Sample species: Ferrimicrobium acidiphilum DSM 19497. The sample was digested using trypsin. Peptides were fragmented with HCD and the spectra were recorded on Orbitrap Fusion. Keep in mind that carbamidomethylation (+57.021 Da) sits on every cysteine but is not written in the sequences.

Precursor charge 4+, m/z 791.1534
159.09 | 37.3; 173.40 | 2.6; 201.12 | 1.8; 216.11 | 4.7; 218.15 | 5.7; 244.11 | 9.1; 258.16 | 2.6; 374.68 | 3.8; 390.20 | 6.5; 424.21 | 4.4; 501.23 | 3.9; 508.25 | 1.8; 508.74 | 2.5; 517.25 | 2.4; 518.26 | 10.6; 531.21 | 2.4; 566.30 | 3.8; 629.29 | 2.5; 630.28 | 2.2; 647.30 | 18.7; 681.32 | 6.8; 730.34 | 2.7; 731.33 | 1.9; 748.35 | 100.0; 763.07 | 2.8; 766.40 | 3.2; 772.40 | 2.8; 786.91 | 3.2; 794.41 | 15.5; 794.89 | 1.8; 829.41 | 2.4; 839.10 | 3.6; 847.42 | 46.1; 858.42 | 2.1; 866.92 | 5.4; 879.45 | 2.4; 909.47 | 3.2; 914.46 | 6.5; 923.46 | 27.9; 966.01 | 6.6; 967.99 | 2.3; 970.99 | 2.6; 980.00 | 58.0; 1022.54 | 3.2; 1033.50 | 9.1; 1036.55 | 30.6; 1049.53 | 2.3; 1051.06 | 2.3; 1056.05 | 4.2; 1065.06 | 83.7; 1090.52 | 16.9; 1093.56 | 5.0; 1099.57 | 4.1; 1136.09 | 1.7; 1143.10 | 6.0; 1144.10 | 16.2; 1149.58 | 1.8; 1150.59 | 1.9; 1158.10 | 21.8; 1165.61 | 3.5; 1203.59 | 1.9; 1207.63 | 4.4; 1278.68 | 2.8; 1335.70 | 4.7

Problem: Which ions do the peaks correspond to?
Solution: y2 +AK 218.15, y4 +GD 390.20, y5 +Q 518.26, y6 +E 647.30, y7 +T 748.35, y7^2 374.68, y8 +V 847.42, y8^2 424.21, y9 +W 1033.50, y9^2 517.25, y10 +G 1090.52, y11 +L 1203.59, b2 +IS 201.12, b5 +DIH 566.30, b6 +D 681.32, b7 +L 794.41, b10 +PSA 1049.53, b15^2 794.89, b17^2 +GS 866.92, b18^2 +L 923.46, b19^2 +L 980.00, b20^2 +L 1036.55, b21^2 +G 1065.06, b22^2 +W 1158.10, b22^3 772.40, b23^2 +V 1207.63, b24^3 +T 839.10, y5-NH3 501.23, y6-H2O 629.29, y7-H2O 730.34, y7-NH3 731.33, y8-H2O 829.41, y9-H2O^2 508.25, y9-NH3^2 508.74, b18-H2O^2 914.46, b19-H2O^2 970.99, b21-H2O^2 1056.05, p-NH3^4 786.91, int. GW-CO 216.11, int. GW 244.11, imm. W 159.09

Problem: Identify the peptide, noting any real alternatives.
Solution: {"ISDIHDLPSATFGPHGSLLLGWVTEQGDAK": "near certain"}

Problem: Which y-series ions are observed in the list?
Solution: y2, y4, y5, y6, y7, y8, y9, y10 and y11.

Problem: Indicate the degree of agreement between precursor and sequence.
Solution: By calculation the m/z is 791.1530, which means an error of +0.5 ppm.

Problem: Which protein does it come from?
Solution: Ycf48-like protein (FEAC_23920, A0A0D8FUA9), residues 319 to 348.

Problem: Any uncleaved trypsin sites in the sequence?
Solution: Zero.